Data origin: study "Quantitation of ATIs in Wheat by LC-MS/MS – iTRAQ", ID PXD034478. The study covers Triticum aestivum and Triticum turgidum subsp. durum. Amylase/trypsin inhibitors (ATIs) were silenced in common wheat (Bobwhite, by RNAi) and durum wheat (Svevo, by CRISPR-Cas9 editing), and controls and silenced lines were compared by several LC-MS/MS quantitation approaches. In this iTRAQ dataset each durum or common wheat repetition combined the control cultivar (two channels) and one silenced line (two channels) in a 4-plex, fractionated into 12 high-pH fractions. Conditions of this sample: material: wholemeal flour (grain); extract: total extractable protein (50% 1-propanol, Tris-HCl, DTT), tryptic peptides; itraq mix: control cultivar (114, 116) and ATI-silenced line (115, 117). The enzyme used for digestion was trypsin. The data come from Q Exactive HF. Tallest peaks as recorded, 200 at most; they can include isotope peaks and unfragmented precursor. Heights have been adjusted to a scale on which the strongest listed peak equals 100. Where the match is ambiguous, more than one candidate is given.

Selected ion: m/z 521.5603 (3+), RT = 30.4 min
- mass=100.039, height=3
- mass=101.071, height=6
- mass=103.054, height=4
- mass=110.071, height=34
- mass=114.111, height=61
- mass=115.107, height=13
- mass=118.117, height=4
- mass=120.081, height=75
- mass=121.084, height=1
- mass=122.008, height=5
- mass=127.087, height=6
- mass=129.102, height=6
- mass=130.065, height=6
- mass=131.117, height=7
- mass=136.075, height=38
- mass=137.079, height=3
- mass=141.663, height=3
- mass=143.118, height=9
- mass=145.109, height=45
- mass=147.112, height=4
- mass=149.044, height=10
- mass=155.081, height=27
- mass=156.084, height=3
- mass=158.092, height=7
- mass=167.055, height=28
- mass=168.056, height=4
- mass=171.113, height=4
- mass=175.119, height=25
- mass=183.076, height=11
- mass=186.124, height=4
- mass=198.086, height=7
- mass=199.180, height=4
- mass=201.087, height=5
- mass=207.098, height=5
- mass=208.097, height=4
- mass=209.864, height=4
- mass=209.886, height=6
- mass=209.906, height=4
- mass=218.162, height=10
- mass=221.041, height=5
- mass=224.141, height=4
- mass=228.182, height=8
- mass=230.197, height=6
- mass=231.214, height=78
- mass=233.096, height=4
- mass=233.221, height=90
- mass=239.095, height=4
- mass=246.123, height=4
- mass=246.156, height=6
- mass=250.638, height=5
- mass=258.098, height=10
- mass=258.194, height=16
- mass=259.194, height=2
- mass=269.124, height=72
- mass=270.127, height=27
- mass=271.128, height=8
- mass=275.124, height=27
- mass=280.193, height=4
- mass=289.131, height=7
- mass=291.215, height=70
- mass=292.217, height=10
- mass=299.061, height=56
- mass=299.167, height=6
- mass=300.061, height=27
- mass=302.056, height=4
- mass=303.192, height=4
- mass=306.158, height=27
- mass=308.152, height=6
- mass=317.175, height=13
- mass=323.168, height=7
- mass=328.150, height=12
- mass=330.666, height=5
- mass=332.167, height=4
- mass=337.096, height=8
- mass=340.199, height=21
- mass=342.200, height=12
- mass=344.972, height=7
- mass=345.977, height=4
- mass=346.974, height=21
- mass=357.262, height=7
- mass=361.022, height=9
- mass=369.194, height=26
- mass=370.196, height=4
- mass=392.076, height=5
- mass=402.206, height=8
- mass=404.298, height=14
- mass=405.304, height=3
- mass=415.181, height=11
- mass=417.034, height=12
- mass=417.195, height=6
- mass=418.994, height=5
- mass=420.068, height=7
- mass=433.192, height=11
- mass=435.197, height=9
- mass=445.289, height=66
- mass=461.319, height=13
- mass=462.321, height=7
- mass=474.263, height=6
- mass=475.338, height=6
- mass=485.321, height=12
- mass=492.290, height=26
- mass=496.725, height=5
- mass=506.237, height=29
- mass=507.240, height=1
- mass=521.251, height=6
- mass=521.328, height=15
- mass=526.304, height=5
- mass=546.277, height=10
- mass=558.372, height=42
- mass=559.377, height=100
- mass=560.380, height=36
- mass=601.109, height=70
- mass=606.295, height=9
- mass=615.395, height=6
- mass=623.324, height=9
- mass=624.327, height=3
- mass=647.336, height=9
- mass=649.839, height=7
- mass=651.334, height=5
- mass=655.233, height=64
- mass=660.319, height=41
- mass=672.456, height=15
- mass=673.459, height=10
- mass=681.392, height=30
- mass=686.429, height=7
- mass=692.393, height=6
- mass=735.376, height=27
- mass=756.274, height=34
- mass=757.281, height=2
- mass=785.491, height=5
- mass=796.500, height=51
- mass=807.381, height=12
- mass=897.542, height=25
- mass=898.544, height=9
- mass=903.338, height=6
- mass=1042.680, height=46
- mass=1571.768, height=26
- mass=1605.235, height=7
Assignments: 175.119 (y1 +R) | 306.158 (y2 +M) | 435.197 (y3 +E) | 506.237 (y4 +A) | 655.233 (y5 +C[Methylthio]) | 756.274 (y6 +T) | 903.338 (y7 +F) | 275.124 (b2 +HH) | 433.192 (b4 +AS) | 546.277 (b5 +L) | 660.319 (b6 +N) | 330.666 (b6++) | 807.381 (b7 +F) | 158.092 (y1-NH3) | 289.131 (y2-NH3) | 417.195 (y3-H2O) | 328.150 (b3-H2O) | 415.181 (b4-H2O) | 208.097 (b4-H2O++) | 110.071 (imm(H)) | 120.081 (imm(F)) | 114.111 (tag reporter) | 115.107 (tag reporter) | 121.084 (imm(F) 13C) | 507.240 (y4 13C) | 757.281 (y6 13C)
Call: HHASLNFTC[Methylthio]AEMR, 0.99
Modifications: methylthio (MMTS) blocking on C9
Chemical formula: C64H99N21O19S3
Error: +0.2 ppm
Explained intensity: 23%
Bond coverage: 10 of 12
Precursor neutral mass: 1561.659 Da
Residues the ladder does not order: A3-S4